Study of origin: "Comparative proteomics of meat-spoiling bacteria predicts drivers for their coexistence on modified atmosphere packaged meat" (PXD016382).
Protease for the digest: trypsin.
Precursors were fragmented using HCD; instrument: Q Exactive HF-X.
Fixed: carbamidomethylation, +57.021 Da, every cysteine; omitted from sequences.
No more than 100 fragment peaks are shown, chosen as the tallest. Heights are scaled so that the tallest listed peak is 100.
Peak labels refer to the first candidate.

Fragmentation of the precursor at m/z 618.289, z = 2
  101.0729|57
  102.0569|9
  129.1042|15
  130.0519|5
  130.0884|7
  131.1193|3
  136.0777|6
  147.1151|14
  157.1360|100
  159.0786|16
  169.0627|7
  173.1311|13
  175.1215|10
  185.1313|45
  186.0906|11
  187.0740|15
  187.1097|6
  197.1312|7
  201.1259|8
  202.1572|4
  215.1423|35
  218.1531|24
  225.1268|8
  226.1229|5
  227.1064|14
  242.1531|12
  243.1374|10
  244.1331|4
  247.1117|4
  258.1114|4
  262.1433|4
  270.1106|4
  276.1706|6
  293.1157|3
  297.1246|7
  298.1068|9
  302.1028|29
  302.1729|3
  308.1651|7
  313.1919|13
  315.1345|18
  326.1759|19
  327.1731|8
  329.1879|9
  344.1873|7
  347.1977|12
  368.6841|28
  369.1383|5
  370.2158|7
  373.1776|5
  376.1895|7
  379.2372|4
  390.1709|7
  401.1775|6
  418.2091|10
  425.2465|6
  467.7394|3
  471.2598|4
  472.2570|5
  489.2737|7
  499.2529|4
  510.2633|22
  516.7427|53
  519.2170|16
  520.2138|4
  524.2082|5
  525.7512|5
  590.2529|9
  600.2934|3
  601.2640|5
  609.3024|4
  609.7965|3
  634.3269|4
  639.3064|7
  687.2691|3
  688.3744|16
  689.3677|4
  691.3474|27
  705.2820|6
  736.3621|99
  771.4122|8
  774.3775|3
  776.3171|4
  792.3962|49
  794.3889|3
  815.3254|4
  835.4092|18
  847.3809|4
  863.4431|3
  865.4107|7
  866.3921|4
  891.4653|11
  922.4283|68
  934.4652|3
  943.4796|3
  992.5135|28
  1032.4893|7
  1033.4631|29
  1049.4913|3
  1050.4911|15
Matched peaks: {"y1": 147.1151, "y2": 262.1433, "y3": 376.1895, "y4": 489.2737, "y6": 688.3744, "y7": 835.4092, "y7^2": 418.2091, "y8^2": 467.7394, "b2": 187.0740, "b3": 302.1028, "y1-H2O": 129.1042, "y1-NH3": 130.0884, "y2-H2O": 244.1331, "y4-H2O": 471.2598, "y7-CH4SO": 771.4122, "y9-NH3": 1032.4893, "y9-NH3^2": 516.7427, "b2-H2O": 169.0627, "a2": 159.0786, "immonium Q": 101.0729}
Ranking: {"DADVM(+15.99)AQLNDK": "confident, 99%"}
PTMs: oxidation on M5
Formula: C49H82N14O21S
Theoretical neutral mass: 1234.5500 Da
Matched intensity: 23%
Backbone bonds with an ion: 8 of 10
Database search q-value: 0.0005
Order taken from the database: D1-A2, A6-Q7
Likely interfering peptide: ALQGEPEYEAK (2+, m/z 617.81): b2 185.1313, y2 218.1531, b3 313.1919, y3 347.1977, b4 370.2158, y4 510.2633, y5 639.3064, y6 736.3621, y7 865.4107, y8 922.4283, y9 1050.4911